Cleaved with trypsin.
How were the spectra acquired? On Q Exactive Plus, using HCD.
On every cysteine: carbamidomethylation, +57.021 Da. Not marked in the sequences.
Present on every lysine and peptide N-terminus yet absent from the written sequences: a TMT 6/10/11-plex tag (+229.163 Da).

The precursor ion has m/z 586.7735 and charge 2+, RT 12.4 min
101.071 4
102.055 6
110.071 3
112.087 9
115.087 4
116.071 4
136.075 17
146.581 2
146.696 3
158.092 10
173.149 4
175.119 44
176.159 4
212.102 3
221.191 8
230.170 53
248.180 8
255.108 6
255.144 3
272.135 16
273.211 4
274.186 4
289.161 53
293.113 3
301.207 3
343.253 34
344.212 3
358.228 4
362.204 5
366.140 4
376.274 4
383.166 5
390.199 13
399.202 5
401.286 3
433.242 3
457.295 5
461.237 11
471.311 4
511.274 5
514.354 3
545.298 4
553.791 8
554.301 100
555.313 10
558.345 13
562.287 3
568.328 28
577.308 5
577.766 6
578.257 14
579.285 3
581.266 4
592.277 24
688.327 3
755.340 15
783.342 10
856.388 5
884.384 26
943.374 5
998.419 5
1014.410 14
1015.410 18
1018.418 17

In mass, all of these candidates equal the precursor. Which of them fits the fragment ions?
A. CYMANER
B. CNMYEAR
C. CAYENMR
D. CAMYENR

CAMYENR, listed as D.

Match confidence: 0.98
Labelled peaks: 175.12 y1; 289.16 y2; 581.27 y4; 783.34 y6; 390.20 b1; 461.24 b2; 592.28 b3; 755.34 b4; 884.38 b5; 998.42 b6; 158.09 y1-17; 272.14 y2-17; 383.17 y6-18^2; 362.20 a1; 433.24 a2; 856.39 a5; 577.77 prec-18^2; 578.26 prec-17^2; 102.06 immonium E; 112.09 immonium R-17; 136.08 immonium Y; 230.17 cleaved tag